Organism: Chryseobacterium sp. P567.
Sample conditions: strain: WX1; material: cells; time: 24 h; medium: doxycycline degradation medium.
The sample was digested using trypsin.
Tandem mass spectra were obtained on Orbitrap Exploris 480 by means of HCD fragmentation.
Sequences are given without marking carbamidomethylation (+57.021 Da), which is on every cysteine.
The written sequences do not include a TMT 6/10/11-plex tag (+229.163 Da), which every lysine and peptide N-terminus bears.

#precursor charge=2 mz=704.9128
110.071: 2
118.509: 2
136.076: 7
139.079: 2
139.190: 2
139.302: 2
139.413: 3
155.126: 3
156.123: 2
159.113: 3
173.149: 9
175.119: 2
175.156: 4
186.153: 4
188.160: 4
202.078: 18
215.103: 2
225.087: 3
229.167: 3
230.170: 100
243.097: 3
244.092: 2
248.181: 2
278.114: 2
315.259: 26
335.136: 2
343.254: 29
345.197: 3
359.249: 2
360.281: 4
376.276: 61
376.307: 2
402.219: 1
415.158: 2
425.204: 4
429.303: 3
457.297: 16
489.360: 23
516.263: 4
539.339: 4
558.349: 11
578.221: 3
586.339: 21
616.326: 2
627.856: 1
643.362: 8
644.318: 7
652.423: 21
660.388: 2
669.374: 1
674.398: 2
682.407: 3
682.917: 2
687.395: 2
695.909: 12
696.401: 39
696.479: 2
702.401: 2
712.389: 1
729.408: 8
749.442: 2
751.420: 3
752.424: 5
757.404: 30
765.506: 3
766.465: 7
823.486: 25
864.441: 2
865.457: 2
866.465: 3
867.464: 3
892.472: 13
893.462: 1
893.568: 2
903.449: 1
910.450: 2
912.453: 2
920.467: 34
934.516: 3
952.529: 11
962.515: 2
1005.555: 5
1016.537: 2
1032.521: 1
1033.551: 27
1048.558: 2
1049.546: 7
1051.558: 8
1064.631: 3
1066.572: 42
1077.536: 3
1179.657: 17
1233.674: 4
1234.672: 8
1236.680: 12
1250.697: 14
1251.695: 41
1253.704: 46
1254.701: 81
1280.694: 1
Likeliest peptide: INEGNYIK (99%)
Mods: only the fixed ones; Theoretical neutral mass: 1407.8128 Da; Error: -1.2 ppm; Measured neutral mass: 1407.811 Da; Peptide ends: one end was not made by the enzyme
Peak assignments:
376.28 → y1
489.36 → y2
652.42 → y3
766.47 → y4
823.49 → y5
952.53 → y6
1066.57 → y7
343.25 → b1
457.30 → b2
586.34 → b3
643.36 → b4
757.40 → b5
920.47 → b6
1033.55 → b7
359.25 → y1-NH3
749.44 → y4-NH3
934.52 → y6-H2O
1048.56 → y7-H2O
1049.55 → y7-NH3
903.45 → b6-NH3
315.26 → a1
429.30 → a2
558.35 → a3
729.41 → a5
892.47 → a6
1005.56 → a7
695.91 → precursor-H2O 2+
696.40 → precursor-NH3 2+
244.09 → internal NE
278.11 → internal NY
335.14 → internal GNY
415.16 → internal NEGN
136.08 → Imm-Y
230.17 → cleaved tag